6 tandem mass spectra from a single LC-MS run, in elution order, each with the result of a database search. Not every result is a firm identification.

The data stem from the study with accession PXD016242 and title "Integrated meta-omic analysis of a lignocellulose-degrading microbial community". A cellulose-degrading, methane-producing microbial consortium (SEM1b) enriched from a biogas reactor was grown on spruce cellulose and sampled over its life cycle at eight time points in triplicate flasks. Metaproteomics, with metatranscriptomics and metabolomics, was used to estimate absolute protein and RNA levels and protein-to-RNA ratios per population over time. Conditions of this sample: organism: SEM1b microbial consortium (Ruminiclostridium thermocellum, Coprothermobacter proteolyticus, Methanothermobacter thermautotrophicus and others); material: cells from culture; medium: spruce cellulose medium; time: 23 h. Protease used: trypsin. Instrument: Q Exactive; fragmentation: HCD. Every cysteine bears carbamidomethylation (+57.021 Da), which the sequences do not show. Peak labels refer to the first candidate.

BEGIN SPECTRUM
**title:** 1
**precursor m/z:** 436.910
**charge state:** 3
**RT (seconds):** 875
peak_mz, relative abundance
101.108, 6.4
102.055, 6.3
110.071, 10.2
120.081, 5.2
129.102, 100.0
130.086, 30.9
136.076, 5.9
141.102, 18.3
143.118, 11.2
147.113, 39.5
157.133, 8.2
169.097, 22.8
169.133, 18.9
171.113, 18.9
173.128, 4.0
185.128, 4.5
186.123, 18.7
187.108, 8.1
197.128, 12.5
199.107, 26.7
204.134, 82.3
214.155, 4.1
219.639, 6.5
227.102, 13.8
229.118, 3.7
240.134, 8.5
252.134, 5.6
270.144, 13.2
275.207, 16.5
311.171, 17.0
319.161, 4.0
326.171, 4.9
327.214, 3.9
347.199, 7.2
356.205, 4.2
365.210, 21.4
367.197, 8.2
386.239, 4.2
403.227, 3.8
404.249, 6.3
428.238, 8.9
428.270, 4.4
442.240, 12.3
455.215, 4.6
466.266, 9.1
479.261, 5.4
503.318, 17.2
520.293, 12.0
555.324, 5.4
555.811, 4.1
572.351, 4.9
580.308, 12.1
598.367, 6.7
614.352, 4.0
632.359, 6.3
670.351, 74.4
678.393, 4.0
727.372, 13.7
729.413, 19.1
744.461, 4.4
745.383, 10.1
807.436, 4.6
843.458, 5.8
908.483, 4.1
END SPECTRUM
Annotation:
101.11  K immonium
129.10  y1-H2O
130.09  y1-NH3
136.08  Y immonium
147.11  y1
365.21  y10^3
367.20  y3
403.23  y11^3
466.27  y4
580.31  y5
729.41  b7
843.46  b8
Leading candidate: TNVVLTTNVGYK
P(correct): 0.55
Alternative assignments: n/a
Observed mass: 1307.708 Da

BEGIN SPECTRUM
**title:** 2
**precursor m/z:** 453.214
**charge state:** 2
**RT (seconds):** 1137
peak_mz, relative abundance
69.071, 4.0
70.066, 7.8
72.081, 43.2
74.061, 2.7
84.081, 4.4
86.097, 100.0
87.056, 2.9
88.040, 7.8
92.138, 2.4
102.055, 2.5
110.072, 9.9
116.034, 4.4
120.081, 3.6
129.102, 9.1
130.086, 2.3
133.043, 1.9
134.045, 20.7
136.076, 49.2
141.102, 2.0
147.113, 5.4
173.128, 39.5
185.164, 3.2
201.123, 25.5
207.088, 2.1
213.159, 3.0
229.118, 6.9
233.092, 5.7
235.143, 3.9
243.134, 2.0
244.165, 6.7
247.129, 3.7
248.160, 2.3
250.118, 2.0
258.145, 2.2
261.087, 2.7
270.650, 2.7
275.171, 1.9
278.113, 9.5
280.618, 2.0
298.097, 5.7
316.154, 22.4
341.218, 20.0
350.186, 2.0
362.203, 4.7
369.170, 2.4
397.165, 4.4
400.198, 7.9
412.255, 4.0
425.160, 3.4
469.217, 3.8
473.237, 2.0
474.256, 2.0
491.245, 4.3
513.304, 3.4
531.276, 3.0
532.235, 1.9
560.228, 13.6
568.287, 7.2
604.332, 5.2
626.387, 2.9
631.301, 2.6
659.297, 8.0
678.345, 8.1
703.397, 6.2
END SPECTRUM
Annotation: none
Leading candidate: unassigned
Observed mass: 904.413 Da

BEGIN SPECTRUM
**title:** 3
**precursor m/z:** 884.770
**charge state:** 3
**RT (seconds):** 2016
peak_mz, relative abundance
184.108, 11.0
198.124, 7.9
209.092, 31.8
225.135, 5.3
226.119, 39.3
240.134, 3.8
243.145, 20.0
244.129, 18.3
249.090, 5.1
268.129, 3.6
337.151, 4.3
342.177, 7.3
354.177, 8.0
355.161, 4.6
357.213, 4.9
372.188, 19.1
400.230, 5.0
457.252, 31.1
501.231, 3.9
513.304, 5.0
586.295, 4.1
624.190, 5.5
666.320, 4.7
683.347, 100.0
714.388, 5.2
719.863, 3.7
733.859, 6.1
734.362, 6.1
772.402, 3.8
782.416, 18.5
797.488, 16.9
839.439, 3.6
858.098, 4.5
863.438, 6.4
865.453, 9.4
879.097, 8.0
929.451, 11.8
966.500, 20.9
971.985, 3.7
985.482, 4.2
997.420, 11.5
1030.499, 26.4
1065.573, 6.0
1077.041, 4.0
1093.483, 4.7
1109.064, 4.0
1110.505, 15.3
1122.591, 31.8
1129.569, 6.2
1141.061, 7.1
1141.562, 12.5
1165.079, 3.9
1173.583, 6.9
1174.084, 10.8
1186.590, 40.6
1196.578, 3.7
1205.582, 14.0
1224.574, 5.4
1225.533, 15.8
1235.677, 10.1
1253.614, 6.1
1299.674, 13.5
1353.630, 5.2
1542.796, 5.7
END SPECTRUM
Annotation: none
Leading candidate: unknown
Observed mass: 2651.288 Da

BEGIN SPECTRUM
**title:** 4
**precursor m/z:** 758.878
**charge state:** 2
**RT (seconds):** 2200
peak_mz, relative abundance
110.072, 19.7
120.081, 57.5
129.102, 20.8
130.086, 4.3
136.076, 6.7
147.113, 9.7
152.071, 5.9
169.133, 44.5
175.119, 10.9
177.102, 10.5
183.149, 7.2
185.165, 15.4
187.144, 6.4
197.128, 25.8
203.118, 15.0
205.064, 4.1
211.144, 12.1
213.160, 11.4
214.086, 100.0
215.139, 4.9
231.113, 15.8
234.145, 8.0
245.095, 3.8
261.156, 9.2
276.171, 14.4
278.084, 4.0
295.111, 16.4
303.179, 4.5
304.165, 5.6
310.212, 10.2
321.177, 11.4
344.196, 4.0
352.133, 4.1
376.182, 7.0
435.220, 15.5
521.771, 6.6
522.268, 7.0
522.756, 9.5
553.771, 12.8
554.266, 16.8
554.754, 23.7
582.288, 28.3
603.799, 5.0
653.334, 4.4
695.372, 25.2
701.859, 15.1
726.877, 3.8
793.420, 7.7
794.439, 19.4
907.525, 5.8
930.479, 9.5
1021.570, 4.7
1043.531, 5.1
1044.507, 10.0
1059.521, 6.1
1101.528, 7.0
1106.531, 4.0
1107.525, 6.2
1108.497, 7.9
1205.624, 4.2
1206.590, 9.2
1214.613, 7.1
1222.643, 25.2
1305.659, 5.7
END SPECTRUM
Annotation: none
Leading candidate: unassigned
Observed mass: 1515.741 Da

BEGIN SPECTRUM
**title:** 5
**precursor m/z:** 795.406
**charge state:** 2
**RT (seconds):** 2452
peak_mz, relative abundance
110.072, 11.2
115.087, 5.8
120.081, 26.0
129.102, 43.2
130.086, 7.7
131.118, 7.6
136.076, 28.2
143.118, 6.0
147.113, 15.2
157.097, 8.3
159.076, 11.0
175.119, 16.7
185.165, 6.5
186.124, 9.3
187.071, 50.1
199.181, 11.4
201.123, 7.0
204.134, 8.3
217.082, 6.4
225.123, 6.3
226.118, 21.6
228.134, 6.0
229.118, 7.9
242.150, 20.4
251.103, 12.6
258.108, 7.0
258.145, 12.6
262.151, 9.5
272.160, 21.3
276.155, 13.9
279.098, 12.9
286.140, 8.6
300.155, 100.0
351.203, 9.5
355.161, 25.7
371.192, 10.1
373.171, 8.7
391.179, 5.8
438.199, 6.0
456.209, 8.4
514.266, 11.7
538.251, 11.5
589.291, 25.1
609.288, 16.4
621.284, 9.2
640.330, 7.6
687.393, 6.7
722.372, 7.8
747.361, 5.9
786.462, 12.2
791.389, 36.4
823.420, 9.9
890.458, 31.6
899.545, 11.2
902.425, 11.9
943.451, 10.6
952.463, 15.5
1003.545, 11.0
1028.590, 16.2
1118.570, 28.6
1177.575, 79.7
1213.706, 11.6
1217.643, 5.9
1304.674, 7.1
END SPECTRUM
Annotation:
120.08  F immonium
129.10  y1-H2O
130.09  y1-NH3
147.11  y1
159.08  a2
187.07  b2
226.12  int. PQ
258.11  int. QE
258.15  y2-H2O
272.16  a3
276.16  y2
300.16  b3
355.16  int. PQE
373.17  y3-H2O
391.18  y3
456.21  int. PQET
538.25  y4
589.29  y10^2
609.29  y5
640.33  int. PQETLA
722.37  y6
823.42  y7
952.46  y8
1177.58  y10
Leading candidate: GEIIPQETLAFDEK
P(correct): 0.99
Alternative assignments: n/a
Molecular formula: C71H112N16O25
Intensity explained: 54%
Protein match: Aspartyl/glutamyl-tRNA(Asn/Gln) amidotransferase subunit B (gatB, B5Y6U9)
Observed mass: 1588.797 Da

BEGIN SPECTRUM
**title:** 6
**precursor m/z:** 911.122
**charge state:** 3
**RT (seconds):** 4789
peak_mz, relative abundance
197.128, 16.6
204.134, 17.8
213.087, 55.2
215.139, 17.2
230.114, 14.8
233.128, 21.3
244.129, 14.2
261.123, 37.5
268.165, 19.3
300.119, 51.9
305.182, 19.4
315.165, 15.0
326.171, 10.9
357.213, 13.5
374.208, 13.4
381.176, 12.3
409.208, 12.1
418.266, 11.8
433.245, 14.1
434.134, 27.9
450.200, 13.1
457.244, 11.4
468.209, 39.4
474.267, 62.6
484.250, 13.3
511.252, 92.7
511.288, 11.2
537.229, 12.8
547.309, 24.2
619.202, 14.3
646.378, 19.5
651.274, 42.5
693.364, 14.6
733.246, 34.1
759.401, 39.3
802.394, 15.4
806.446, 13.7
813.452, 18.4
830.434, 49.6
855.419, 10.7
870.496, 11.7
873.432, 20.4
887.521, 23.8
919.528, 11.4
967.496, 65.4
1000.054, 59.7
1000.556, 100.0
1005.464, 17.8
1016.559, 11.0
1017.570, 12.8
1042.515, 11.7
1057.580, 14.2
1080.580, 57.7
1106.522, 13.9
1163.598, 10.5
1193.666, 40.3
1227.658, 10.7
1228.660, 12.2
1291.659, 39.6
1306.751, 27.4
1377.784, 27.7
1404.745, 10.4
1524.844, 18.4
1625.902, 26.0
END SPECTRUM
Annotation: none
Leading candidate: no reliable match
Observed mass: 2730.344 Da